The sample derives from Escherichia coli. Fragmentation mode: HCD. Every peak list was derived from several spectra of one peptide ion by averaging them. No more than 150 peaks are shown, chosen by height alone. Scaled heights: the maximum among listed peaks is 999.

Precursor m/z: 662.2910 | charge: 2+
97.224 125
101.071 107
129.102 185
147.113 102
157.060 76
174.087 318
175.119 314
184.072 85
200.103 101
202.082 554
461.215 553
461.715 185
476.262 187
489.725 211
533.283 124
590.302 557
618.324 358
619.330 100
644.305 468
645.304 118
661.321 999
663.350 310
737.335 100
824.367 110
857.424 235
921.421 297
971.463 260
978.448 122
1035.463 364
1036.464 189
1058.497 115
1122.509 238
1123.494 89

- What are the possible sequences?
  NSSGGPSM[Oxidation]GGPGFR, 0.99

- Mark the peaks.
  - 174.087: a(2)
- 175.119: y(1)
- 184.072: b(2)-18
- 202.082: b(2)
- 461.215: y(9)^2+
- 461.715: y(9)^2+ 13C
- 476.262: y(4)
- 489.725: y(10)^2+
- 533.283: y(5)
- 590.302: y(6)
- 737.335: y(7)
- 824.367: y(8)
- 857.424: y(9)-64
- 921.421: y(9)
- 971.463: y(11)-64
- 978.448: y(10)
- 1035.463: y(11)
- 1036.464: y(11) 13C
- 1058.497: y(12)-64
- 1122.509: y(12)
- 1123.494: y(12) 13C

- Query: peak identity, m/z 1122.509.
  m/z 1122.509 is assigned as y(12), that is, the last 12 residues (SGGPSMGGPGFR), charge 1+.

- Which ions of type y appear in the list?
  y1, y4, y5, y6, y7, y8, y9, y10, y11 and y12.

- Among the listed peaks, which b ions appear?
  b2.